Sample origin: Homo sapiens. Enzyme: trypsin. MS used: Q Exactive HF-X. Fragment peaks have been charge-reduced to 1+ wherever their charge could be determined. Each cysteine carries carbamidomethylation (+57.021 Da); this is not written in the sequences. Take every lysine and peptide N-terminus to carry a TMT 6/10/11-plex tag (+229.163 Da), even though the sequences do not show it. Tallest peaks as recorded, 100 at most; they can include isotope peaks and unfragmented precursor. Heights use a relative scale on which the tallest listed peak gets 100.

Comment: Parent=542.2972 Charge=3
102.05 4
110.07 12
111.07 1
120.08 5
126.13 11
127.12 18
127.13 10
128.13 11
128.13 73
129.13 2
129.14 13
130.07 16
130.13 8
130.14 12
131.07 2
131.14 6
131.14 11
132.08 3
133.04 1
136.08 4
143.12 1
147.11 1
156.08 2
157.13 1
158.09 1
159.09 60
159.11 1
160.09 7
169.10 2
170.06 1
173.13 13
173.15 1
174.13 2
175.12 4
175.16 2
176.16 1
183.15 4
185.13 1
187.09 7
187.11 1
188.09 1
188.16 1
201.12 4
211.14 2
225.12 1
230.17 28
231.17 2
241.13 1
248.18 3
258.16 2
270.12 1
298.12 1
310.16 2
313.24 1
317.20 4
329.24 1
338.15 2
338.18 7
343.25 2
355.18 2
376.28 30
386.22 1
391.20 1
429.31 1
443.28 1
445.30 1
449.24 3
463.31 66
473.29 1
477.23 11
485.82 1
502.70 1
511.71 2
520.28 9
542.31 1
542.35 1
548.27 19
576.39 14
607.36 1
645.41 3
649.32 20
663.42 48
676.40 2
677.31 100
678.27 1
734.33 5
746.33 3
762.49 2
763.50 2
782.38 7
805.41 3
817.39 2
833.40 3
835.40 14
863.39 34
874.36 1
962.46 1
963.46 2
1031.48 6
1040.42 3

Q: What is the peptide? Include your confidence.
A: SCAEWVSLSK
Estimated probability: 0.99
Other candidates: nothing close

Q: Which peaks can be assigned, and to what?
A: immonium E at 102.05, tag reporter at 126.13, tag reporter at 127.12, tag reporter at 127.13, tag reporter at 128.13, tag reporter at 128.13, tag reporter at 129.13, tag reporter at 129.14, tag reporter at 130.13, tag reporter at 130.14, tag reporter at 131.14, tag reporter at 131.14, immonium C(cam) at 133.04, immonium W at 159.09, int(VS-CO) at 159.11, immonium W+i at 160.09, int(VS-H2O) at 169.10, int(SL-CO) at 173.13, int(SL-CO)+i at 174.13, int(VS) at 187.11, int(SL) at 201.12, whole tag at 230.17, whole tag+i at 231.17, b1 at 317.20, y1 at 376.28, y2-H2O at 445.30, a2 at 449.24, y2 at 463.31, b2 at 477.23, a3 at 520.28, b3 at 548.27, y3 at 576.39, y4-H2O at 645.41, a4 at 649.32, y4 at 663.42, b4 at 677.31, y5 at 762.49, a5 at 835.40, b5 at 863.39, b6 at 962.46, b7-H2O at 1031.48

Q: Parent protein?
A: ATP synthase peripheral stalk subunit d, mitochondrial (ATP5PD, O75947), residues 100 to 109.